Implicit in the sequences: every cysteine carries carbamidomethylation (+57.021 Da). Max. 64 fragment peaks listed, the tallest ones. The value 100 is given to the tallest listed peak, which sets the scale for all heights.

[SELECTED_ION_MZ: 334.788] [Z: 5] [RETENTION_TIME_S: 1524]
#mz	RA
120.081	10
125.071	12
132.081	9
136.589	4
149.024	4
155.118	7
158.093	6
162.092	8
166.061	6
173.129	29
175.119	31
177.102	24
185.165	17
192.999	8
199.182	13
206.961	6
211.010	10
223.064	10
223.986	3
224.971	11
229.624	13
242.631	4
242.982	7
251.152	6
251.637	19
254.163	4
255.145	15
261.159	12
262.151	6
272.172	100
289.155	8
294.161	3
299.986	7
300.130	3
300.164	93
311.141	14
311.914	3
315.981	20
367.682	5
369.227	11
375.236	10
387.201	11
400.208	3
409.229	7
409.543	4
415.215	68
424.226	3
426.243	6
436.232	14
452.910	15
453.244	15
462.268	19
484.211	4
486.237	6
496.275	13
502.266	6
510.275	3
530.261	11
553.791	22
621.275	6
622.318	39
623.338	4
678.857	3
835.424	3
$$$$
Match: TVIIHDRPDITHPR
Certainty: secure
Also possible: none found
Modifications: none
Chemical formula: C73H120N24O21
Cleavages seen: 8 of 13
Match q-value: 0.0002
Protein: SAFB-like transcription modulator (SLTM, Q9NWH9)
Residues: 855-868
Observed mass: 1668.904 Da
Residues whose order the peaks leave open: T1-I3, R7-I10
Peak assignments: y2^2 136.589 | y1-NH3 158.093 | a2 173.129 | y1 175.119 | internal IH 251.152 | y2-H2O 254.163 | y2-NH3 255.145 | y2 272.172 | y3 409.229 | y10^3 415.215 | y11^3 452.910 | y11^3 M+1 453.244 | y8^2 496.275 | y4 510.275 | y9^2 553.791 | y10^2 622.318 | y11^2 678.857

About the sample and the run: Species of origin: Homo sapiens. Proteolysis was carried out with trypsin. MS instrument: Q Exactive | fragmentation: HCD.